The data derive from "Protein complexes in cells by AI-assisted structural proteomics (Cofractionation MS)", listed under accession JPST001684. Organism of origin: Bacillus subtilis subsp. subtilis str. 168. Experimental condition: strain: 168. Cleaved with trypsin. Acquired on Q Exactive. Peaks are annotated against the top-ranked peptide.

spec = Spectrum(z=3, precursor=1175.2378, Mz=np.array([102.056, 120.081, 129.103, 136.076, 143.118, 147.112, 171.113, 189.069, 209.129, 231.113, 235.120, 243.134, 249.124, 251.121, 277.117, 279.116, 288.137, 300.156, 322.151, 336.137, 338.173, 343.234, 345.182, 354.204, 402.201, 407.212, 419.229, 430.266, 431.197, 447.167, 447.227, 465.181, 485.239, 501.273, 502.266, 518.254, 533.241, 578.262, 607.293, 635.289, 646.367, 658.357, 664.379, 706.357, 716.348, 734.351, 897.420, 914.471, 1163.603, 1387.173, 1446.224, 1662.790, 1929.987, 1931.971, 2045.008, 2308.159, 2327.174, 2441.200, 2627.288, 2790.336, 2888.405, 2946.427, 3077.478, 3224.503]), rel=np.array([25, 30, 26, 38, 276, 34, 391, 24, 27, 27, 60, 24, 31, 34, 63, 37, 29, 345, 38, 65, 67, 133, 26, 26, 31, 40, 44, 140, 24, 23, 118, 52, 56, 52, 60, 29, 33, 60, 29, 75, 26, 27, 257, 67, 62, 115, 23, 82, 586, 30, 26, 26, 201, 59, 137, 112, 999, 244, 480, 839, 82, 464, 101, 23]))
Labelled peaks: 147.112 y1+ | 343.234 y3+ | 430.266 y4+ | 664.379 y6+ | 914.471 y8+ | 1929.987 y17+ | 2045.008 y18+ | 1163.603 y21++ | 2441.200 y22+ | 2627.288 y23+ | 2790.336 y24+ | 2946.427 y26+ | 3077.478 y27+ | 3224.503 y28+ | 171.113 b2+ | 300.156 b3+ | 447.227 b4+ | 578.262 b5+ | 635.289 b6+ | 734.351 b7+ | 897.420 b8+ | 129.103 y1-H2O+ | 646.367 y6-H2O+ | 2308.159 y21-H2O+ | 1387.173 y24-NH3++ | 716.348 b7-H2O+ | 143.118 a2+ | 419.229 a4+ | 607.293 a6+ | 706.357 a7+ | 189.069 int(MG) | 235.120 int(PH) | 243.134 int(LE) | 249.124 int(EF-CO) | 251.121 int(FM-CO) | 277.117 int(EF) | 279.116 int(FM) | 288.137 int(MGV) | 322.151 int(PHS) | 336.137 int(FMG) | 465.181 int(EFMG) | 102.056 imm. E | 120.081 imm. F | 136.076 imm. Y
What it could be:
#1 GLEFMGVYWDPALN(+0.98)NVRGEEAFISYPHSPVK, 90%
#2 GLEFMGVYWDPALNN(+0.98)VRGEEAFISYPHSPVK, 5%
Mods: deamidation on N14; Molecular formula: C163H235N39O47S; Backbone bonds with an ion: 16 of 30; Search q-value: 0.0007; Observed mass: 3522.692 Da